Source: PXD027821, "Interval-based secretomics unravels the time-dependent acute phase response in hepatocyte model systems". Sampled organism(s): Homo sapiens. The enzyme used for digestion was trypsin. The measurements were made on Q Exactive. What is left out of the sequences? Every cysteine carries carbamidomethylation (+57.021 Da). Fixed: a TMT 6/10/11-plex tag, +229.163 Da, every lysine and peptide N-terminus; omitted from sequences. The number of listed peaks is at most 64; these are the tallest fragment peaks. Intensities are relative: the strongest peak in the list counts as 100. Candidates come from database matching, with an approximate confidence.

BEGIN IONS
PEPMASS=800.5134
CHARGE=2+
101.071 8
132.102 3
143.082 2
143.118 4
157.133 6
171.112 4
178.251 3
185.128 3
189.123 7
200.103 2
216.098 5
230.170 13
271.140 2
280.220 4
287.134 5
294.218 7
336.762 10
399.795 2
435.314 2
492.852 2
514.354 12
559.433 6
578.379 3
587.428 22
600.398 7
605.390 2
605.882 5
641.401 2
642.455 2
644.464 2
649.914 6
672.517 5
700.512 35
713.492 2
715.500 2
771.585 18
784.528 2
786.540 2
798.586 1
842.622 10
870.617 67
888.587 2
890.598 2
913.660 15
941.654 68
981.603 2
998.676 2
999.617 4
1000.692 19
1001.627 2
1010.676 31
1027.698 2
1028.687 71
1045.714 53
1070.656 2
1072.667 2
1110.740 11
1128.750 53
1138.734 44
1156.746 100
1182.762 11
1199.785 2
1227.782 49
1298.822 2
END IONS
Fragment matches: [(1156.75, "b7"), (1028.69, "b6"), (941.65, "b5"), (870.62, "b4"), (1128.75, "a7"), (1227.78, "b8"), (1138.73, "b7-H2O"), (700.51, "b2"), (1010.68, "b6-H2O"), (587.43, "b1"), (1000.69, "a6"), (771.59, "a3"), (913.66, "a5"), (230.17, "cleaved tag"), (842.62, "a4"), (101.07, "Imm-Q"), (189.12, "y2"), (559.43, "a1"), (649.91, "b9++"), (157.13, "int(AL-CO)"), (216.10, "int(SQ)"), (605.88, "b8-NH3++"), (287.13, "int(ASQ)"), (672.52, "a2"), (171.11, "y2-H2O"), (132.10, "y1"), (185.13, "int(AL)"), (605.39, "b8-H2O++"), (271.14, "int(QAA)"), (200.10, "int(QA)"), (143.08, "int(AA)"), (1199.79, "a8"), (1298.82, "b9"), (641.40, "b9-NH3++")]
Proposed peptide: KLVAASQAALGL
Confidence: 99%
Modifications: only the fixed ones; Error: -0.2 ppm; Intensity explained: 81%; Bonds covered: 10 of 11; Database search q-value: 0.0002